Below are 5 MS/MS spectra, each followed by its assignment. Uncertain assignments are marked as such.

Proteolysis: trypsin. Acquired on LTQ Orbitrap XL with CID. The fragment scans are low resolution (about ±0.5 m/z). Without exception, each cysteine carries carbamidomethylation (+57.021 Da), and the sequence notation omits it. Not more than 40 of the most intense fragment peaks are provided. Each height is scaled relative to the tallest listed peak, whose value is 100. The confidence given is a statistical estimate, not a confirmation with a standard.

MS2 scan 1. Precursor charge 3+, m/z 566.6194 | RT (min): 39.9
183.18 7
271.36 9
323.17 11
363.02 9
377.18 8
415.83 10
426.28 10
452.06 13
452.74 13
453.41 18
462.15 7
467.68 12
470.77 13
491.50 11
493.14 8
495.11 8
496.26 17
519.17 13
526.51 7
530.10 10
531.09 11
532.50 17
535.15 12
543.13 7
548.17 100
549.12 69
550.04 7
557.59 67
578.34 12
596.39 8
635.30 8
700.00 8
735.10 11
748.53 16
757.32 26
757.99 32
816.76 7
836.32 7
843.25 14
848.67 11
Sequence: AIDM(+15.99)FLKVEGASGESK [confident, 99%]
Intensity explained: 21% | Residues whose order the peaks leave open: M4-L6, K7-V8, S12-K16
Peak assignments: y3 or y11-H2O+++ at 363.02, b8++ at 467.68, y10++ at 496.26, b9++ at 532.50, y15+++ at 543.13, y6 at 578.34, b11++ at 596.39, y7 at 635.30, y13++ at 700.00, y14-H2O++ at 748.53, y14++ at 757.32

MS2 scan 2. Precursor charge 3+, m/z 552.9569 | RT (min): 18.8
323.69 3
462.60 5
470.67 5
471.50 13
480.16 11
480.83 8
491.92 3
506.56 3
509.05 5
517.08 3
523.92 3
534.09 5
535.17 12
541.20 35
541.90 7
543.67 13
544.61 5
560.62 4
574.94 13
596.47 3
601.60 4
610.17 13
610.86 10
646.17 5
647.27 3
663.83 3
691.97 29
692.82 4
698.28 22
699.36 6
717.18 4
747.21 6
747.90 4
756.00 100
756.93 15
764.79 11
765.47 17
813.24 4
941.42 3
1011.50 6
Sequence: ANQRLDNQAHAYKK [confident, 99%]
Intensity explained: 48% | Residues whose order the peaks leave open: A1-D6, N7-Q8
Peak assignments: y5++ at 323.69, b8++ at 470.67, y8++ at 480.16, b10++ at 574.94, b11++ at 610.17, y5 at 646.17, b12++ at 691.97, b6 at 698.28, b13++ at 756.00, b9 at 1011.50

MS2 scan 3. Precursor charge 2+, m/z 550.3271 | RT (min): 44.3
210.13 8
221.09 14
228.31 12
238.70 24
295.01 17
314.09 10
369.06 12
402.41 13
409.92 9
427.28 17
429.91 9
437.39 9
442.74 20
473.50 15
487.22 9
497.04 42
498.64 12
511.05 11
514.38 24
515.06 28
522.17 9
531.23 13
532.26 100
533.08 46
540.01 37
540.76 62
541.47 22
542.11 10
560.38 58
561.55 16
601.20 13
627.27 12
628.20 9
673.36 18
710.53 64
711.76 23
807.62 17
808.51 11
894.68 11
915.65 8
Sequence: IAEGTLLINR [leaning, 80%]
Peak assignments: b3 at 314.09, y3 at 402.41, p-H2O++ at 541.47, y8 at 915.65

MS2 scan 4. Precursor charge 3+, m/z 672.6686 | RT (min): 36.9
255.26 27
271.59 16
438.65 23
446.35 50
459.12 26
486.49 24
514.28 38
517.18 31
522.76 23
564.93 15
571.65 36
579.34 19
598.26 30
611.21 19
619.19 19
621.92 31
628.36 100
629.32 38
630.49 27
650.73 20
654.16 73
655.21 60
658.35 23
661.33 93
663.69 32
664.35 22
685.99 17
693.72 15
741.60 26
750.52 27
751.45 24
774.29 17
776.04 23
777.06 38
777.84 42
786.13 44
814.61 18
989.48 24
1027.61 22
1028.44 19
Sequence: NRDIM(+15.99)GATNPDNALAGTLR [confident, 99%]
Intensity explained: 49% | Residues whose order the peaks leave open: N1-M5, G6-A7, P10-N12, T17-R19
Peak assignments: y4 at 446.35, b9-H2O++ at 486.49, y10++ at 514.28, y5 at 517.18, y11++ at 571.65, y12++ at 621.92, b5-H2O at 628.36, b5-H2O iso1 at 629.32, b12++ at 658.35, y14++ at 685.99, b13++ at 693.72, b14-H2O++ at 741.60, b14++ or y15-H2O++ at 750.52, b7 at 774.29, b15-H2O++ at 777.06, b15++ at 786.13, b16++ at 814.61, b9 at 989.48, y10 at 1027.61

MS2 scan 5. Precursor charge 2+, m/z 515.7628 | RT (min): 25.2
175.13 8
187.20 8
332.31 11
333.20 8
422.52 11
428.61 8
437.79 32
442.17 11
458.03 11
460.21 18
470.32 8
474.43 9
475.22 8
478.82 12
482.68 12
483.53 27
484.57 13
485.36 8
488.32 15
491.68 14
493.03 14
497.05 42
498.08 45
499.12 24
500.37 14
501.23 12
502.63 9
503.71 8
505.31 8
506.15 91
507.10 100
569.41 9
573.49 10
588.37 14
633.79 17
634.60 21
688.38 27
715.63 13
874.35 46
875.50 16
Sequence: RGEWQQAR [tentative, 45%]
Peak assignments: y1 at 175.13, y7++ at 437.79, p-H2O++ at 507.10, y5 at 688.38, y7 at 874.35, y7 iso1 at 875.50